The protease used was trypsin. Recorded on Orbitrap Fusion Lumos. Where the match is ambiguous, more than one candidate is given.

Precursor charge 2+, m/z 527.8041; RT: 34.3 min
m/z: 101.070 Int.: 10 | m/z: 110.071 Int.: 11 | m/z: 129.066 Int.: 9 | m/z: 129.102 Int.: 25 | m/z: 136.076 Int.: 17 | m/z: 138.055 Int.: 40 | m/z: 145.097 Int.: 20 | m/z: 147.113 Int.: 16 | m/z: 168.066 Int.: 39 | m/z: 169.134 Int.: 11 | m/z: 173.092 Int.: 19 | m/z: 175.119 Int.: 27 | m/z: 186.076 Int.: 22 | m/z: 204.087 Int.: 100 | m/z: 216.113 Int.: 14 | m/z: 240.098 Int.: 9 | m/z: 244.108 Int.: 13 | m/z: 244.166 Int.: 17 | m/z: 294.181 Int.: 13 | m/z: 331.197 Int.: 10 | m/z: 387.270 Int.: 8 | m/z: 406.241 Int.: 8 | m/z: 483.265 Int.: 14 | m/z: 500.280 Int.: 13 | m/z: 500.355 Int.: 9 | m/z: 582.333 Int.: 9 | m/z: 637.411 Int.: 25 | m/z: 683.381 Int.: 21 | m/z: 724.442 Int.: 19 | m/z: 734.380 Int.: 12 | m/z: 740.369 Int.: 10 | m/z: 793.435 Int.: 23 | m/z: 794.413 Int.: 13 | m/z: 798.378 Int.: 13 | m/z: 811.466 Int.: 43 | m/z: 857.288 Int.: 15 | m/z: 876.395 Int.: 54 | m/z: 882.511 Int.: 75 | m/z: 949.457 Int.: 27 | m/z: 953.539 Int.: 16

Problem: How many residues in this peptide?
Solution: Length: 10 residues.

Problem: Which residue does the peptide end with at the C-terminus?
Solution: The residue is arginine (R).

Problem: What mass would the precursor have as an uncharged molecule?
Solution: The expression (m/z − 1.00728) × 2 evaluates to 1053.594 Da.

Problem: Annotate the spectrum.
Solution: 175.119 (y1 +R), 387.270 (y3 +IV), 500.355 (y4 +I), 637.411 (y5 +H), 724.442 (y6 +S), 811.466 (y7 +S), 406.241 (y7^2), 882.511 (y8 +A), 953.539 (y9 +A), 173.092 (b2 +TA), 145.097 (a2), 110.071 (immonium H)

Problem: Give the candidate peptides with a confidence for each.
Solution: TAASSHIIVR - 99%

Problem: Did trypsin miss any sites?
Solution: The peptide contains none.

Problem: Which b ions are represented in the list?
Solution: b2.

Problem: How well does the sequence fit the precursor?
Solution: The calculated m/z comes out at 527.8038, for an error of +0.5 ppm.

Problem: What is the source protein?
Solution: Uncharacterized protein (g.27805, A0A1B6GGQ4, Cuerna arida), residues 79 to 88 (not unique: other genes encoding it, 2).